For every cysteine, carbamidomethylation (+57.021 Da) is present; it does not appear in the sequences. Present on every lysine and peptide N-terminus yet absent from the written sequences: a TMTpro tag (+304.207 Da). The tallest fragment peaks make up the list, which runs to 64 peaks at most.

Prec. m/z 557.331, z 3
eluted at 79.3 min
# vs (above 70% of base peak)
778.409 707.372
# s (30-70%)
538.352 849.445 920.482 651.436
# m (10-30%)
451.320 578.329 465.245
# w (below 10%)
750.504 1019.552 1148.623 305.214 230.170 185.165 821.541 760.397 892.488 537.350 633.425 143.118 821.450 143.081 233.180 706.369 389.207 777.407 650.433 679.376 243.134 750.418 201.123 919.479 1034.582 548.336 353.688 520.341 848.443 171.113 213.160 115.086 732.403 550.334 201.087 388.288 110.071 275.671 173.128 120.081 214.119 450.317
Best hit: CLEAAAVLSK
Match probability: 0.99
Elemental formula: C61[13C]14H130N14[15N]4O21S | Calculated mass: 1668.9730 Da | Share of listed intensity explained: 93% | Bonds covered: 9 of 9 | Stretches of unproven order: none
Marked peaks: 778.409 b4; 707.372 b3; 538.352 y2; 849.445 b5; 920.482 b6; 651.436 y3; 451.320 y1; 578.329 b2; 465.245 b1; 750.504 y4; 1019.552 b7; 305.214 whole tag; 185.165 int. VL-CO; 821.541 y5; 760.397 b4-H2O; 892.488 a6; 633.425 y3-H2O; 143.118 int. AV-CO; 821.450 a5; 143.081 int. AA; 679.376 a3; 243.134 int. LE; 750.418 a4; 201.123 int. LS; 520.341 y2-H2O; 171.113 int. AV; 213.160 int. VL; 115.086 int. AA-CO; 550.334 a2; 201.087 int. EA; 173.128 int. LS-CO; 214.119 int. AAA

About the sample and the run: Sample species: Rattus norvegicus. The digestion used trypsin. Mass spectrometer used: Q Exactive HF.